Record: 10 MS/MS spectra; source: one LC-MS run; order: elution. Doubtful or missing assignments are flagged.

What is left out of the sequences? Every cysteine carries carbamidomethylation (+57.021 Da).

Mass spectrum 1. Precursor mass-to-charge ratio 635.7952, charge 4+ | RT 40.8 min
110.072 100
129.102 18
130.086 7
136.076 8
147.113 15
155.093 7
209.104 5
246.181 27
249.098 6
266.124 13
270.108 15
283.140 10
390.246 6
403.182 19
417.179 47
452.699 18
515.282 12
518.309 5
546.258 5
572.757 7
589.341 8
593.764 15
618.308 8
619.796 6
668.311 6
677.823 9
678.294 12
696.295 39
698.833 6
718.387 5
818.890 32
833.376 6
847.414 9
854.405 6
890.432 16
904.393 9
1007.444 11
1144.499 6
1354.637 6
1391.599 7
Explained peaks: 147.11 y1 +K, 246.18 y2 +V, 515.28 y5 +PGD, 847.41 y9, 1007.44 y10 +C, 1144.50 y11 +H, 572.76 y11++, 1354.64 y13 +PL, 677.82 y13++, 818.89 y16++ +PGQ, 546.26 y16+++, 854.41 y17++ +A, 266.12 b2 +HQ, 696.30 b6, 417.18 b7++ +H, 904.39 b8 +A, 452.70 b8++, 593.76 b11++ +PGQ, 698.83 b13++ +PL, 129.10 y1-H2O, 130.09 y1-NH3, 249.10 b2-NH3, 209.10 internal AH, 270.11 internal PGD, 283.14 internal PGQ, 110.07 imm H
Peptide call: HQEETAHAPGQPLHCSTGSPGDVK, fairly confident

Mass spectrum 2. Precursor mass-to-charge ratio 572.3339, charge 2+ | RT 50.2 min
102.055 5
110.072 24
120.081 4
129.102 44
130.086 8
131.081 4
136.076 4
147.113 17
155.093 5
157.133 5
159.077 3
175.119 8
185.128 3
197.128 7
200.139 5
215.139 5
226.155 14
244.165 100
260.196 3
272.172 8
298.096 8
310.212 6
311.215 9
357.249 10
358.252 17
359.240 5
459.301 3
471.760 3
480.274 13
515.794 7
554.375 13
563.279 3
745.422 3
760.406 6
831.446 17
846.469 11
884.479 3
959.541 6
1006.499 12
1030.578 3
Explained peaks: 147.11 y1 +K, 260.20 y2 +I, 760.41 y6, 831.45 y7 +A, 959.54 y8 +K, 480.27 y8++, 1030.58 y9 +A, 515.79 y9++, 185.13 b2 +IA, 884.48 b8, 129.10 y1-H2O, 130.09 y1-NH3, 471.76 y8-NH3++, 157.13 a2, 102.06 imm E
Peptide call: IAKAEEELIK, confident
Likely co-fragmented peptide: HCTTLGDALR [z=2] - 175.12 y1, 298.10 b2, 359.24 y3, 745.42 y7, 846.47 y8, 1006.50 y9

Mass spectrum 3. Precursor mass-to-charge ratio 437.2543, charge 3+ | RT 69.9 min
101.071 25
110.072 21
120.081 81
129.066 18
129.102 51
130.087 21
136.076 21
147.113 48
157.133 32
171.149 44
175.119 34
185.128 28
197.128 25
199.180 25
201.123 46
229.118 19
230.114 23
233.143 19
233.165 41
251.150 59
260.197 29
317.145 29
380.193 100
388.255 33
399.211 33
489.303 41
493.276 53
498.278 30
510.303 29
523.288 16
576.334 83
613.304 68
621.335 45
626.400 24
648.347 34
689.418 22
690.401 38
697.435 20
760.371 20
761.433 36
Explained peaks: 147.11 y1 +K, 260.20 y2 +I, 388.26 y4 +GA, 489.30 y5 +T, 576.33 y6 +S, 689.42 y7 +I, 251.15 b2 +LH, 380.19 b3 +E, 493.28 b4 +I, 621.34 b5 +Q, 129.10 y1-H2O, 130.09 y1-NH3, 230.11 internal TGA, 317.15 internal STGA, 101.07 imm Q, 110.07 imm H
Peptide call: LHEIQISTGAIK, confident

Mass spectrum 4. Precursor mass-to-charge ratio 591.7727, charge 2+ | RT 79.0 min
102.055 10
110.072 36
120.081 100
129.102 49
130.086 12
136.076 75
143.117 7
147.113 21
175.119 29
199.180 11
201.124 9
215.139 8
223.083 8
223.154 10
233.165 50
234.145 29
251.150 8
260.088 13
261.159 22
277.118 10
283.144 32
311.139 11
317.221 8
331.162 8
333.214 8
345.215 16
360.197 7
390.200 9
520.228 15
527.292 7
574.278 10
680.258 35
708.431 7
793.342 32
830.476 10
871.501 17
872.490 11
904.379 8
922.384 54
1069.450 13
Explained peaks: 175.12 y1 +R, 360.20 y3 +AN, 520.23 y4 +C, 680.26 y5 +C, 793.34 y6 +L, 922.38 y7 +E, 1069.45 y8 +F, 261.16 b2 +LF, 390.20 b3 +E, 904.38 y7-H2O, 233.17 a2, 277.12 internal FE, 102.06 imm E, 120.08 imm F
Peptide call: LFELCCANR, confident

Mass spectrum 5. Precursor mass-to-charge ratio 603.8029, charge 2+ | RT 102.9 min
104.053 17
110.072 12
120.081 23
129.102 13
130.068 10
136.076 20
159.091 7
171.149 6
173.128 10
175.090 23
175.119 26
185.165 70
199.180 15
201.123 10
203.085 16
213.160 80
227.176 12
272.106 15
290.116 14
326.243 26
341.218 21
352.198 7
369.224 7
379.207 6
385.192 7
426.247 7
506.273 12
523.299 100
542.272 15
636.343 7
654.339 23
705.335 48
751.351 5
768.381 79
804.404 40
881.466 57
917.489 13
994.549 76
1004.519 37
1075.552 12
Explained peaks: 175.12 y1 +R, 379.21 y3 +GF, 542.27 y4 +Y, 705.34 y5 +Y, 804.40 y6 +V, 917.49 y7 +L, 1004.52 y8 +S, 1075.55 y9 +A, 203.09 b2 +MA, 290.12 b3 +S, 272.11 b3-H2O, 385.19 b4-H2O, 175.09 a2, 104.05 imm M, 120.08 imm F, 136.08 imm Y
Peptide call: MASLVYYGFR, confident
Likely co-fragmented peptide: LVLLNMPGPPR [z=2] - 213.16 b2, 326.24 b3, 369.22 y3, 426.25 y4, 523.30 y5, 654.34 y6, 768.38 y7, 881.47 y8, 994.55 y9

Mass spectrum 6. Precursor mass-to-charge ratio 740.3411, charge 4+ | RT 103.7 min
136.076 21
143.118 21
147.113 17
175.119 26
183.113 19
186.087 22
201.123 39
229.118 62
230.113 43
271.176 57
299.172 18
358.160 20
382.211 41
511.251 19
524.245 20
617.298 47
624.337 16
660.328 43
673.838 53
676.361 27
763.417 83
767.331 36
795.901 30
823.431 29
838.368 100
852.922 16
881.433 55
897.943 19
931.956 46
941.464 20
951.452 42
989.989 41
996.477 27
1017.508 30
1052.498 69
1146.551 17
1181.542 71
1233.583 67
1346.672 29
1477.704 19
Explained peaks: 147.11 y1 +K, 763.42 y6, 382.21 y6++, 230.11 b2 +TQ, 136.08 imm Y
Peptide call: TQLGDCSGIGDPTHYGYSTGQPCVFIK, tentative
Likely co-fragmented peptide: LDETGNLMISEGHFASETIR [z=3] - 175.12 y1, 229.12 b2, 358.16 b3, 676.36 y6, 823.43 y7, 1017.51 y9, 1146.55 y10, 1233.58 y11, 1346.67 y12, 1477.70 y13

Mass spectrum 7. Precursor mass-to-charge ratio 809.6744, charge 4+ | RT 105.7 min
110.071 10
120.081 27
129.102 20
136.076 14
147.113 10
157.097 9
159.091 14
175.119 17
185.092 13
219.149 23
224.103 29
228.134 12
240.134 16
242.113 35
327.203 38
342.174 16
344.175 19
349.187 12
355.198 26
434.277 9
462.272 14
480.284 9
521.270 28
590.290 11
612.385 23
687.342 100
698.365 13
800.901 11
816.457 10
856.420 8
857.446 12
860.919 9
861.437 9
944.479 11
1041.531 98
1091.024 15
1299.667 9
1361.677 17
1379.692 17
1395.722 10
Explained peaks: 175.12 y1 +R, 590.29 y6, 687.34 y7 +P, 344.18 y7++, 857.45 y9 +GL, 944.48 y10 +S, 1041.53 y11 +P, 521.27 y11++, 1395.72 y15, 698.37 y15++, 228.13 b2 +LN, 342.17 b3 +N, 1379.69 b14, 1361.68 b14-H2O, 157.10 internal SP-CO, 185.09 internal SP, 224.10 internal PSG-H2O, 242.11 internal PSG, 349.19 internal PPPG, 355.20 internal GLPS, 462.27 internal PPPGL, 110.07 imm H
Peptide call: LNNLSPASHLASSSPPPGLPSGLPSGLPSGSPSR, fairly confident

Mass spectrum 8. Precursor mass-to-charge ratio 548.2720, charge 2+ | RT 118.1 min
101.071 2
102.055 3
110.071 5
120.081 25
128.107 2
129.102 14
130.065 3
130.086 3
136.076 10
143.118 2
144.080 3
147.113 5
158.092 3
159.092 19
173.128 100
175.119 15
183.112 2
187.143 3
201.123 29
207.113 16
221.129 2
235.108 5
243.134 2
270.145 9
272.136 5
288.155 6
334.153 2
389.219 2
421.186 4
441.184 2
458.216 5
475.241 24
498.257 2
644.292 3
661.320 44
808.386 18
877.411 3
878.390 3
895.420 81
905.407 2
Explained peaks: 175.12 y1 +R, 475.24 y3 +WN, 661.32 y4 +W, 808.39 y5 +F, 895.42 y6 +S, 201.12 b2 +SL, 288.16 b3 +S, 158.09 y1-NH3, 272.14 y2-NH3, 458.22 y3-NH3, 644.29 y4-NH3, 877.41 y6-H2O, 878.39 y6-NH3, 183.11 b2-H2O, 270.15 b3-H2O, 173.13 a2, 207.11 internal SF-CO, 235.11 internal SF, 334.15 internal FW, 421.19 internal SFW, 120.08 imm F, 159.09 imm W
Peptide call: SLSFWWNR, confident

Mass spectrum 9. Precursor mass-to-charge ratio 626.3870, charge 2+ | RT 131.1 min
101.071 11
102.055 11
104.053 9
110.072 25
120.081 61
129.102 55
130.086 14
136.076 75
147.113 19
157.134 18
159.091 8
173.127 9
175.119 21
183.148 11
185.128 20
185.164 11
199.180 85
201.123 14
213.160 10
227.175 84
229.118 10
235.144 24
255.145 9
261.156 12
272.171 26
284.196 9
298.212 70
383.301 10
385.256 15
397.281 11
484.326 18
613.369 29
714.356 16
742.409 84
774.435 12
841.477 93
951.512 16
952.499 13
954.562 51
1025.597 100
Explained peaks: 175.12 y1 +R, 272.17 y2 +P, 385.26 y3 +L, 484.33 y4 +V, 613.37 y5 +E, 742.41 y6 +E, 841.48 y7 +V, 954.56 y8 +L, 1025.60 y9 +A, 227.18 b2 +LL, 298.21 b3 +A, 255.15 y2-NH3, 199.18 a2, 157.13 internal LA-CO, 185.13 internal LA, 185.16 internal LV-CO, 201.12 internal VE-CO, 213.16 internal LV, 229.12 internal VE, 284.20 internal ALV, 397.28 internal LALV, 102.06 imm E
Peptide call: LLALVEEVLPR, confident

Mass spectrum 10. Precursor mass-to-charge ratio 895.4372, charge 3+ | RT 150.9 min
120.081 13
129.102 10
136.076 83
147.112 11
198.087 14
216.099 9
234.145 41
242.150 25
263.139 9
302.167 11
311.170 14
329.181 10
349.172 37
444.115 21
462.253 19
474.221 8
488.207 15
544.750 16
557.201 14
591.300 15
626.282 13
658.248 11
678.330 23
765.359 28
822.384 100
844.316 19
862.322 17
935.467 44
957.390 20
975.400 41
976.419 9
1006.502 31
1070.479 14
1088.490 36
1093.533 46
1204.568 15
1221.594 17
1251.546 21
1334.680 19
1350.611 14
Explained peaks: 147.11 y1 +K, 234.15 y2 +S, 349.17 y3 +D, 462.25 y4 +I, 591.30 y5 +E, 678.33 y6 +S, 765.36 y7 +S, 822.38 y8 +G, 935.47 y9 +L, 1006.50 y10 +A, 1093.53 y11 +S, 1221.59 y12 +Q, 1334.68 y13 +I, 862.32 b8, 975.40 b9 +L, 1088.49 b10 +L, 1251.55 b11 +Y, 1350.61 b12 +V, 129.10 y1-H2O, 1204.57 y12-NH3, 444.12 b4-H2O, 557.20 b5-H2O, 658.25 b6-H2O, 844.32 b8-H2O, 957.39 b9-H2O, 1070.48 b10-H2O, 198.09 internal QS-H2O, 216.10 internal QS, 242.15 internal IQ, 263.14 internal YV, 311.17 internal IQS-H2O, 329.18 internal IQS, 136.08 imm Y
Peptide call: ECDGLTDALLYVIQSALGSSEIDSK, confident

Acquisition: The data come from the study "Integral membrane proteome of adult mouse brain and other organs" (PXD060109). Organism(s): Mus musculus. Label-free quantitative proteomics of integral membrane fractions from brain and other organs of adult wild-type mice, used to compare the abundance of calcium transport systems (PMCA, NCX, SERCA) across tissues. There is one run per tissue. Conditions of this sample: genotype: wild type; material: forebrain; extract: integral membrane fraction (carbonate-extracted); time: adult. Proteins were proteolysed with trypsin.